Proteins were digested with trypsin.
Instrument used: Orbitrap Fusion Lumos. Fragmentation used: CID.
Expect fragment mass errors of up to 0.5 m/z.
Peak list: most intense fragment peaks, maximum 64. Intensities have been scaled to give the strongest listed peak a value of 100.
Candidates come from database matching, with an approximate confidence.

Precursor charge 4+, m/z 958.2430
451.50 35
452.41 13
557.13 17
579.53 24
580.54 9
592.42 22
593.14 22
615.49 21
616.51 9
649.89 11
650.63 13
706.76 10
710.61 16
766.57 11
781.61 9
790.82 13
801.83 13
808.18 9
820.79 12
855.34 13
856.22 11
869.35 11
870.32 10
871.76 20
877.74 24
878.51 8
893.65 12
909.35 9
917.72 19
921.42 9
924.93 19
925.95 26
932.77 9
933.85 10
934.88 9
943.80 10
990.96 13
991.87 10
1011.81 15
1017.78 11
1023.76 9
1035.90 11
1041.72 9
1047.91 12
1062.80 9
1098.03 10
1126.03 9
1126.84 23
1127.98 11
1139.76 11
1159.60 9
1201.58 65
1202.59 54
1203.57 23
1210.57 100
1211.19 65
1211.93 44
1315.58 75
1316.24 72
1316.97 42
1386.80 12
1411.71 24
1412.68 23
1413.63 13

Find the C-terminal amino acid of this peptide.
K (lysine).

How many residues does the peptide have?
Length: 29 residues.

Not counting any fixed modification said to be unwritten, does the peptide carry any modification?
Yes, the following: a TMTpro tag on the N-terminus, oxidation on M1 and a TMTpro tag on K29.

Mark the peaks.
mz,ion
451.50,y1
579.53,y2
710.61,y3
781.61,y4
820.79,y11^2+
990.96,y14^2+
1098.03,y16^2+
1210.57,y19^2+
1315.58,y21^2+
615.49,b2
1201.58,b8
893.65,y5-NH3
869.35,y12^2+ or b14^2+
580.54,y2 iso1
616.51,b2 iso1
1202.59,b8 iso1

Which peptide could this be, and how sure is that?
[TMTpro]-M[Oxidation]YPTDDSAPLPAGTLDQPLFEVIQEAMQK[TMTpro]
Confidence in the match: high, 99%
Other candidates: none found

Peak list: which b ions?
b2 and b8.

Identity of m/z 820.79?
The peak at m/z 820.79 comes from y11^2+, that is, the last 11 residues (LFEVIQEAMQK), charge 2+.

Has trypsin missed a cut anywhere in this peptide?
Missed sites: 0.